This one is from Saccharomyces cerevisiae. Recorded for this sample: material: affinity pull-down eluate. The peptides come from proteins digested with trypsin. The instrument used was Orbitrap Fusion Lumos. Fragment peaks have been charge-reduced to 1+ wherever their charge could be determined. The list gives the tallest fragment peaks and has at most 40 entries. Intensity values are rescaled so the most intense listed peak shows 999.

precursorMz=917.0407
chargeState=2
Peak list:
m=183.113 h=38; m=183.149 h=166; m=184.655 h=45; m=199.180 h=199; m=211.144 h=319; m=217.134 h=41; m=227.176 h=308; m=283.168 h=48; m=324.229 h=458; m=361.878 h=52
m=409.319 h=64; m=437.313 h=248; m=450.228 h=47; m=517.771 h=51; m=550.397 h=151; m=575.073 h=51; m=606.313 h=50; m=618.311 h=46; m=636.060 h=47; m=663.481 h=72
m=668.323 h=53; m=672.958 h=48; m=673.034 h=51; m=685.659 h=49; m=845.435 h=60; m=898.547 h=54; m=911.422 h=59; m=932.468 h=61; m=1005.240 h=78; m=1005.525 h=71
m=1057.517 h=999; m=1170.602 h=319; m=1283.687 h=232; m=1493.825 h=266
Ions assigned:
618.311: y5
845.435: y7
1057.517: y9
1170.602: y10
1283.687: y11
1493.825: y13
227.176: b2
437.313: b4
550.397: b5
663.481: b6
199.180: a2
409.319: a4
183.149: internal-LP-CO
211.144: internal-LP
324.229: internal-LLP
668.323: internal-PDNIEV
Best candidate: ILLPLLLPDNIEVQDK
Confidence: 99%
Could also be: n/a
Mods: none
Monoisotopic mass: 1832.0659 Da
Precursor error: +0.5 ppm
Matched intensity: 81%
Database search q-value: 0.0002
Protein: Vacuolar protein sorting-associated protein 53 (VPS53, P47061)
Location: 427-442
Species: Saccharomyces cerevisiae
Order taken from the database: P8-D9, N10-I11, E12-K16